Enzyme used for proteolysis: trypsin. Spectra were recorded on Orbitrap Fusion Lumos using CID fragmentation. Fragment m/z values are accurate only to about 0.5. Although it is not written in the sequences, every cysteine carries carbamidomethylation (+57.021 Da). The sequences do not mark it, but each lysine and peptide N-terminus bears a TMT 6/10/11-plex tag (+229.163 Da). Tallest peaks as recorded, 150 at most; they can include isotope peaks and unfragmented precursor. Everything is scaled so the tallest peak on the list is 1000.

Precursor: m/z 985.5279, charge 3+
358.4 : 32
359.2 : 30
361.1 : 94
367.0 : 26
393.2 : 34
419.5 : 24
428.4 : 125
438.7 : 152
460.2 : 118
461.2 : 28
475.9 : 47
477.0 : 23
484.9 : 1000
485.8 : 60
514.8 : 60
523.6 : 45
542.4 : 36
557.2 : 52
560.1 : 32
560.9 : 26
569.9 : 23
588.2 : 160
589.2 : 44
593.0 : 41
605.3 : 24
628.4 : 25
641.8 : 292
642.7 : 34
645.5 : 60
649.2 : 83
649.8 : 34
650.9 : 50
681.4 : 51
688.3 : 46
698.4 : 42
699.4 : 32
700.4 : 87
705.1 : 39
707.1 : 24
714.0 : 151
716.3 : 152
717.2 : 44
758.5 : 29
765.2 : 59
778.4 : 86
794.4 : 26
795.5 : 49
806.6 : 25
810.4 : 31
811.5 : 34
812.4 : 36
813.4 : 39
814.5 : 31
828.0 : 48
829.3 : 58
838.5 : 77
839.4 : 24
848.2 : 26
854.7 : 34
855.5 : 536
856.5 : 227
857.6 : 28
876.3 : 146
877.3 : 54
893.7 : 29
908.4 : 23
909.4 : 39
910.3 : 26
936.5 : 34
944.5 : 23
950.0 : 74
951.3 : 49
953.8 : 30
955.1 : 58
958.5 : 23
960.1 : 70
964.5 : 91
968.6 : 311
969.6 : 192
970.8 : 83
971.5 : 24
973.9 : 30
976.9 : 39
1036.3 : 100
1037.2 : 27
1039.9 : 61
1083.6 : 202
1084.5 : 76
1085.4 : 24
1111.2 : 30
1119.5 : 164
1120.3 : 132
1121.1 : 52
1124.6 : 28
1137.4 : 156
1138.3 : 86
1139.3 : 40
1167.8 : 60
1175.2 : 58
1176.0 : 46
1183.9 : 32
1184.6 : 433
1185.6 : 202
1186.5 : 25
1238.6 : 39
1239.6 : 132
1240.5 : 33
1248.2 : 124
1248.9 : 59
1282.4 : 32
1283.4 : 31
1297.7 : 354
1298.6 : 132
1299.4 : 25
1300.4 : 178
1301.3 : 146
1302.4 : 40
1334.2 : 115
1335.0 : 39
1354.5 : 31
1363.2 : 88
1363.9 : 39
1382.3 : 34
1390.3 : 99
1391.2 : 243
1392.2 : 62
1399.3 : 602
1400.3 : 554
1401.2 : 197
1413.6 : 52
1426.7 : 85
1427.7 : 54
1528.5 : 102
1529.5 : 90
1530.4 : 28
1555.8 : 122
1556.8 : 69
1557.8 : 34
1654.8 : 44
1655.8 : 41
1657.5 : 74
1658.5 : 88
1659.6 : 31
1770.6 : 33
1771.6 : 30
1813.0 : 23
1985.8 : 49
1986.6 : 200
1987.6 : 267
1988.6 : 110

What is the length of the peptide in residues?
20 residues long.

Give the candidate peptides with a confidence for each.
MVQQCCTYVEEITDLPIKLR
Estimated confidence: firm

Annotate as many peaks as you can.
y3 +KLR = 645.5, y4 +I = 758.5, y5 +P = 855.5, y5^2+ = 428.4, y6 +L = 968.6, y6^2+ = 484.9, y7 +D = 1083.6, y8 +T = 1184.6, y9 +I = 1297.7, y10 +E = 1426.7, y10^2+ = 714.0, y11 +E = 1555.8, y11^2+ = 778.4, y12 +V = 1654.8, y12^2+ = 828.0, y13^2+ +Y = 909.4, y14^2+ +T = 960.1, y15^2+ +C = 1039.9, y17^2+ +QC = 1183.9, y18^2+ +Q = 1248.2, b1 +M = 361.1, b2 +V = 460.2, b3 +Q = 588.2, b4 +Q = 716.3, b5 +C = 876.3, b5^2+ = 438.7, b6 +C = 1036.3, b7 +T = 1137.4, b8 +Y = 1300.4, b9^2+ +V = 700.4, b10 +E = 1528.5, b11 +E = 1657.5, b12 +I = 1770.6, b14 +TD = 1986.6, b18^2+ = 1334.2, b19^2+ +L = 1391.2, y5-NH3 = 838.5, b8-H2O = 1282.4, y18-NH3^2+ or y18-H2O^2+ = 1239.6, b2 13C = 461.2, b3 13C = 589.2, b4 13C = 717.2, y5-NH3 13C = 839.4, y5 13C = 856.5, b5 13C = 877.3, y6 13C = 969.6, b6 13C = 1037.2, y7 13C = 1084.5, b7 13C = 1138.3, y8 13C = 1185.6, y9 13C = 1298.6, b8 13C = 1301.3, y10 13C = 1427.7, b10 13C = 1529.5, y11 13C = 1556.8, y12 13C = 1655.8, b11 13C = 1658.5, b12 13C = 1771.6, b14 13C = 1987.6